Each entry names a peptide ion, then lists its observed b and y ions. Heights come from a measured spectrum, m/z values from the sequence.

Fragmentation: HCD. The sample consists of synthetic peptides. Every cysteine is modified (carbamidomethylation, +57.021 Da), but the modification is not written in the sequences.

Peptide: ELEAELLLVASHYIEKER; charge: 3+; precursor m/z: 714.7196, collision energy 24
175.119 2 y1
243.134 32 b2
304.162 1 y2
372.177 10 b3
432.257 3 y3
443.214 6 b4
487.756 2 y7++
531.272 9 y8++
561.299 4 y4
566.791 28 y9++
572.256 4 b5
616.325 41 y10++
672.867 73 y11++
674.383 2 y5
685.340 4 b6
729.409 86 y12++
785.951 91 y13++
798.424 2 b7
837.446 3 y6
850.473 75 y14++
885.991 91 y15++
911.508 2 b8
950.512 100 y16++
974.505 1 y7
1007.054 3 y17++
1061.537 2 y8
1132.575 3 y9
1231.643 1 y10

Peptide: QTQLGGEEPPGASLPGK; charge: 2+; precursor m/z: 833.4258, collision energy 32
147.113 7 y1
204.134 11 y2
230.114 13 b2
301.187 86 y3
358.172 19 b3
412.237 4 y9++
414.271 9 y4
471.256 5 b4
501.303 8 y5
528.278 1 b5
572.340 4 y6
629.362 3 y7
714.342 2 b7
726.414 14 y8
823.467 100 y9
843.384 4 b8
940.437 1 b9
952.510 10 y10
1081.552 4 y11
1138.574 11 y12
1195.595 34 y13
1308.679 11 y14
1365.664 2 b14
1436.738 2 y15

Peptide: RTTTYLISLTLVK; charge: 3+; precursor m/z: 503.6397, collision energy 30
147.113 13 y1
246.181 8 y2
330.718 1 y6++
359.265 5 y3
368.703 2 b6++
387.260 3 y7++
460.251 24 b4
460.313 13 y4
468.761 1 b8++
573.397 14 y5
623.315 100 b5
632.369 3 b11++
660.429 90 y6
736.399 94 b6
773.513 41 y7
849.483 6 b7
886.597 6 y8
936.515 1 b8

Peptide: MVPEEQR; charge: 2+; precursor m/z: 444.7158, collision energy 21
175.119 1 y1
231.116 18 b2
303.178 1 y2
329.661 100 y5++
379.196 1 y6++
432.220 2 y3
561.263 1 y4
658.315 56 y5
757.384 1 y6

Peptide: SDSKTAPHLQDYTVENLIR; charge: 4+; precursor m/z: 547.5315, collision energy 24
175.119 22 y1
201.147 3 y3++
258.169 3 y4++
288.203 36 y2
322.690 7 y5++
372.224 8 y6++
401.287 23 y3
412.698 3 b8++
482.228 15 b13+++
515.330 80 y4
533.270 4 b10++
533.283 4 y13+++
590.783 44 b11++
644.373 100 y5
662.353 9 y17+++
672.315 38 b12++
722.839 92 b13++
743.441 17 y6
772.373 38 b14++
836.894 14 b15++
893.916 9 b16++

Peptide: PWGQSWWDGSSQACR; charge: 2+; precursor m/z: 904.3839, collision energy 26
175.119 12 y1
284.139 80 b2
335.150 18 y2
341.161 23 b3
406.187 18 y3
469.219 52 b4
534.245 9 y4
556.251 19 b5
621.277 17 y5
708.309 10 y6
734.307 2 y12++
742.331 20 b6
762.818 6 y13++
765.331 99 y7
855.858 40 y14++
880.358 83 y8
928.410 15 b7
1043.437 42 b8
1066.437 100 y9
1187.490 2 b10
1252.516 49 y10
1339.548 52 y11
1467.607 8 y12
1524.628 51 y13

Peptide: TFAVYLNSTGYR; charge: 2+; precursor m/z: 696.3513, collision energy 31
175.119 17 y1
249.123 72 b2
320.160 70 b3
395.204 6 y3
419.229 6 b4
487.241 2 y8++
496.251 9 y4
583.283 22 y5
697.326 39 y6
810.410 50 y7
973.474 100 y8
1072.542 34 y9
1143.579 65 y10

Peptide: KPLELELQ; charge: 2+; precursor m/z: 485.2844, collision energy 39
147.076 100 y1
226.155 9 b2
234.644 1 b4++
260.160 17 y2
339.239 16 b3
468.282 15 b4
581.366 23 b5
710.408 42 b6
823.492 11 b7

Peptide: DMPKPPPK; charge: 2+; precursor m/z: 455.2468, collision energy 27
147.113 2 y1
244.166 8 y2
247.075 21 b2
283.687 1 y5++
285.141 1 b5++
332.213 99 y6++
333.668 9 b6++
341.218 6 y3
344.127 1 b3
397.733 13 y7++
438.271 83 y4
472.222 1 b4
566.366 6 y5
569.275 6 b5
663.419 100 y6
666.328 2 b6
763.381 1 b7

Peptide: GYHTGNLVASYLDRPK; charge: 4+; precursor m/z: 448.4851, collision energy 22
147.113 1 y1
200.637 1 y3++
221.092 1 b2
244.166 1 y2
258.150 1 y4++
258.614 1 b5++
314.692 1 y5++
315.635 1 b6++
317.175 2 y8+++
350.198 4 y9+++
372.177 7 b7++
387.892 2 y10+++
396.224 6 y6++
400.267 2 y3
421.711 4 b8++
439.740 13 y7++
457.230 1 b9++
459.199 1 b4
475.259 100 y8++
500.746 1 b10++
515.294 4 y4
516.220 1 b5
524.283 1 y14+++
524.793 27 y9++
581.335 3 y10++
628.378 3 y5
630.263 7 b6
638.356 1 y11++
743.347 17 b7
791.441 1 y6
842.416 1 b8
878.473 1 y7
949.510 1 y8

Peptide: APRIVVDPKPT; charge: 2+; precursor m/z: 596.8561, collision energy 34
120.066 1 y1
169.097 1 b2
217.118 92 y2
269.179 1 b5++
318.713 1 b6++
325.198 3 b3
345.213 2 y3
376.227 1 b7++
424.753 1 b8++
438.282 1 b4
442.266 12 y4
488.801 1 b9++
537.327 5 b10++
636.419 5 b6
751.446 100 b7
848.499 2 b8
976.594 14 b9

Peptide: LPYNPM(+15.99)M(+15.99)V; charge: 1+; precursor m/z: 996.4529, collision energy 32
211.144 13 b2
265.122 15 y2
374.207 8 b3
412.157 17 y3
488.250 44 b4
509.210 100 y4
585.303 4 b5
623.253 8 y5
732.339 3 b6
883.369 7 y7

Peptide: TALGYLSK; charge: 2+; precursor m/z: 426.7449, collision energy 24
147.113 3 y1
173.092 71 b2
234.145 5 y2
286.176 7 b3
340.703 14 y6++
343.198 1 b4
347.229 4 y3
376.221 3 y7++
510.292 5 y4
567.314 49 y5
619.345 1 b6
680.398 100 y6
706.377 1 b7
751.435 11 y7